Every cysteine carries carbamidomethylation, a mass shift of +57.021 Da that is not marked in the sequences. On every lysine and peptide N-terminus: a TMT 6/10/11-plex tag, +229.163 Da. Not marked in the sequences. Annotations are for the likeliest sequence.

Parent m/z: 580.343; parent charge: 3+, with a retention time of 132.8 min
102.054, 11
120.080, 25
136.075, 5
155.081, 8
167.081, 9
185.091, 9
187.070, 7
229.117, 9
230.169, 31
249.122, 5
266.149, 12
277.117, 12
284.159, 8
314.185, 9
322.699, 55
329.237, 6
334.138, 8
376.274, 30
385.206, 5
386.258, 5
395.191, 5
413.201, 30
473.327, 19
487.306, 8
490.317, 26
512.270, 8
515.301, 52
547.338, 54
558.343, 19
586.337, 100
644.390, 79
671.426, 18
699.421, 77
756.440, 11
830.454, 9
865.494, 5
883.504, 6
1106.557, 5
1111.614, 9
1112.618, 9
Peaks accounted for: 102.054 (imm(E)) | 120.080 (imm(F)) | 136.075 (imm(Y)) | 230.169 (intact tag) | 376.274 (y1) | 473.327 (y2) | 756.440 (b5) | 1112.618 (y7)
Rank 1: GIQVEIYSFPK, very likely, 90%
Mods: only the fixed ones | Formula: C77[13C]8H133N15[15N]2O21 | Theoretical neutral mass: 1738.0071 Da | Backbone bonds with an ion: 4 of 10 | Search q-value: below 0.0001 | Neutral mass: 1738.007 Da | Order taken from the database: G1-V4, I6-F9

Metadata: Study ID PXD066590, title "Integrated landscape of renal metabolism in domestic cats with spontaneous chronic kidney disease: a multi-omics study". This sample is of Felis catus origin. Sample details: material: kidney cortex. Protease: trypsin. Instrument = Orbitrap Fusion Lumos.